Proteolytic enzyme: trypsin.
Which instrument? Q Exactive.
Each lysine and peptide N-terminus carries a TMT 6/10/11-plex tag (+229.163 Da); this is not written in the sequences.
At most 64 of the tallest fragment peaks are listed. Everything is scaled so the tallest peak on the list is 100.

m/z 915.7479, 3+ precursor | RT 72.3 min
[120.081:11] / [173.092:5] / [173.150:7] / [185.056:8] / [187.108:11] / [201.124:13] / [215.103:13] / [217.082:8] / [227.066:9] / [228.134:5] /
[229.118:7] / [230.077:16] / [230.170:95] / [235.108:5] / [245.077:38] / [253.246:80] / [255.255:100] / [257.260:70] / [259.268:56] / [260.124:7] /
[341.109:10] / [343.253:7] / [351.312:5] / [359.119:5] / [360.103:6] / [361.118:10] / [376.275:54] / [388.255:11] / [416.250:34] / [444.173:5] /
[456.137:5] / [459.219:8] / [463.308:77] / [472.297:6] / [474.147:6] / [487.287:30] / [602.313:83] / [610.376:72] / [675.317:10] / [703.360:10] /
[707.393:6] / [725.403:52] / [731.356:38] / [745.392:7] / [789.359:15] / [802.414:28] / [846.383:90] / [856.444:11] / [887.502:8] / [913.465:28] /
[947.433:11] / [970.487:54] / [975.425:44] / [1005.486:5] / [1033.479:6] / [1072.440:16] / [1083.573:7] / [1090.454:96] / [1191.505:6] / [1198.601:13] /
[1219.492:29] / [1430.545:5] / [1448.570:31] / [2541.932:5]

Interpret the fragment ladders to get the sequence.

The precursor sits at m/z 915.7479 with charge 3+, so the neutral mass is 2744.222 Da.

The y-ion series, read from the C-terminus, with a start of 19.018 (water plus a proton):
y1 376.275: +357.257 = K(+229.16)
y2 463.308: +87.033 = S
y3 610.376: +147.068 = F
y4 725.403: +115.027 = D
y5 856.444: +131.041 = M
y6 913.465: +57.021 = G
y7 970.487: +57.022 = G
y8 1083.573: +113.086 = L/I
y9 1198.601: +115.028 = D
Last y ion to whole peptide (MH+): 1546.63 = a gap (residues unknown)

Reading the b ions from the N-terminus, with a proton (1.007) as the start:
b1 416.250: +415.243 = W with the terminal +229.16
b2 487.287: +71.037 = A
b3 602.313: +115.026 = D
b4 731.356: +129.043 = E
b5 846.383: +115.027 = D
b6 975.425: +129.042 = E
b7 1090.454: +115.029 = D
b8 1219.492: +129.038 = E
b? 1448.570: +229.078 = a gap that fits D + N (order open)

The complement of y 1198.601 lies 99.07 from b 1448.570: V

Together the steps give WADEDEDE<229.078>VDLGGMDFSK, with each open stretch written as its mass. Leu and Ile weigh the same, so both are written L.

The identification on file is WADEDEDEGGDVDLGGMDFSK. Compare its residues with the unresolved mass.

Gap 229.078 -> GGD (229.070)
Peptide mass: 2744.217 Da (calculated).

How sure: very high
Interpreted peaks: y1 = 376.275, y2 = 463.308, y3 = 610.376, y4 = 725.403, y5 = 856.444, y6 = 913.465, y7 = 970.487, y8 = 1083.573, y9 = 1198.601, b1 = 416.250, b2 = 487.287, b3 = 602.313, b4 = 731.356, b5 = 846.383, b6 = 975.425, b7 = 1090.454, b8 = 1219.492, b11 = 1448.570, y4-18 = 707.393, b7-18 = 1072.440, b11-18 = 1430.545, a1 = 388.255, a4 = 703.360, a6 = 947.433, a8 = 1191.505, int DV-28 = 187.108, int DL-28 = 201.124, int DV = 215.103, int DE-28 = 217.082, int DE-18 = 227.066, int LGG = 228.134, int DL = 229.118, int GGD = 230.077, int FS = 235.108, int DE = 245.077, int DEGG = 359.119, int DED = 360.103, int GGMD = 361.118, F immonium = 120.081, cleaved tag = 230.170